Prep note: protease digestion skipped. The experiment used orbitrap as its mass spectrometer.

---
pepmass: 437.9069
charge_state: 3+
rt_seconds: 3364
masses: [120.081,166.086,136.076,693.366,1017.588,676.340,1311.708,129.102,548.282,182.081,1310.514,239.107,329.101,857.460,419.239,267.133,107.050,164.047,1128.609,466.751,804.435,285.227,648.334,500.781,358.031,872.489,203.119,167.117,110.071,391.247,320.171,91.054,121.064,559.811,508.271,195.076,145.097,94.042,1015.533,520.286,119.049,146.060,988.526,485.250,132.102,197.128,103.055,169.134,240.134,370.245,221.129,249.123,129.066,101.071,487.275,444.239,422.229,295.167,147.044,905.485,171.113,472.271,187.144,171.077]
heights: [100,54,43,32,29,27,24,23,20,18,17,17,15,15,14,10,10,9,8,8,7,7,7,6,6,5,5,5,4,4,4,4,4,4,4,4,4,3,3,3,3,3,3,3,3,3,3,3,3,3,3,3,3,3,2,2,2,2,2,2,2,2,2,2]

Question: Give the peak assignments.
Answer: 166.086 = y1; 267.133 = y2; 508.271 = y5; 320.171 = b2; 419.239 = b3; 548.282 = b4; 676.340 = b5; 804.435 = b6; 466.751 = b8²⁺; 249.123 = y2-H2O; 857.460 = b7-H2O; 1128.609 = b10-H2O; 391.247 = a3; 520.286 = a4; 1311.708 = p; 129.066 = internal AG; 171.113 = internal GI; 370.245 = internal KAGI; 101.071 = Q immonium; 120.081 = F immonium; 136.076 = Y immonium

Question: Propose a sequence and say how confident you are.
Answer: RYVEQKAGITF - 0.99

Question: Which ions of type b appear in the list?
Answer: b2, b3, b4, b5, b6 and b8.

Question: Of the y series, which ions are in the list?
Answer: y1, y2 and y5.

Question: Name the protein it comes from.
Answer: ATP-dependent RNA helicase DDX50 (DDX50, Q9BQ39), residues 501 to 511.

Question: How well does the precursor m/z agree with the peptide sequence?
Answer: The error is +0.4 ppm, given a calculated m/z of 437.9067.